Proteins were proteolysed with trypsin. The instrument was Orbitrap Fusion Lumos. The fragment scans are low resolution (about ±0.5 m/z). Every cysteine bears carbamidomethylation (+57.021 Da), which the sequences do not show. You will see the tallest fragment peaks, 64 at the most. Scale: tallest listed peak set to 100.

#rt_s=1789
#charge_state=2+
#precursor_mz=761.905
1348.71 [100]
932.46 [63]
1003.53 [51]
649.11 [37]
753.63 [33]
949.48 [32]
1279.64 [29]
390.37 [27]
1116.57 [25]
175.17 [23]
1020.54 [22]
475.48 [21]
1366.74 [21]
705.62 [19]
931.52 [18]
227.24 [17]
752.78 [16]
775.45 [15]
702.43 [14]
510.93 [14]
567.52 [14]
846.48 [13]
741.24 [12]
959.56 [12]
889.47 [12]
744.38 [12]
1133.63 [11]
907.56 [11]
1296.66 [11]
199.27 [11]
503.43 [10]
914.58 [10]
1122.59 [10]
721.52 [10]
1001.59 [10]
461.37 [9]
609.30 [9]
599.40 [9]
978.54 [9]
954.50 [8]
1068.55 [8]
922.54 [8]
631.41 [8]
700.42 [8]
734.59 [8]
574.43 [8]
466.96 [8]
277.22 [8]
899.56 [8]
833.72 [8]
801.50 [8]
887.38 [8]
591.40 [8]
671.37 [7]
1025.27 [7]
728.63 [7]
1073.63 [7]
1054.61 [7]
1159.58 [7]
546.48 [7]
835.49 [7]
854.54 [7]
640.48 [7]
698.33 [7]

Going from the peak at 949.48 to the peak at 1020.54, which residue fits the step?
The distance between the peaks is 71.06, which fits the residue mass of alanine (A), 71.04.

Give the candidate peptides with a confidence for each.
LLYLAPNERYDR
Probability correct: 0.99

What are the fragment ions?
* 1348.71 = b11
* 932.46 = y7-NH3
* 1003.53 = y8-NH3
* 649.11 = y10^2+
* 949.48 = y7
* 1279.64 = y10-NH3
* 390.37 = b3
* 1116.57 = y9-NH3
* 175.17 = y1
* 1020.54 = y8
* 475.48 = y7^2+ or a4
* 705.62 = y11^2+
* 931.52 = y7-H2O
* 227.24 = b2
* 752.78 = precursor-H2O^2+
* 510.93 = y8^2+
* 567.52 = y9^2+
* 1133.63 = y9
* 1296.66 = y10
* 199.27 = a2
* 503.43 = b4
* 914.58 = b8
* 609.30 = y4
* 574.43 = b5
* 591.40 = y4-H2O
* 671.37 = b6
* 546.48 = a5
* 835.49 = y6-NH3

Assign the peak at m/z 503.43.
m/z 503.43 represents b4, namely the first 4 residues (LLYL), charge 1+.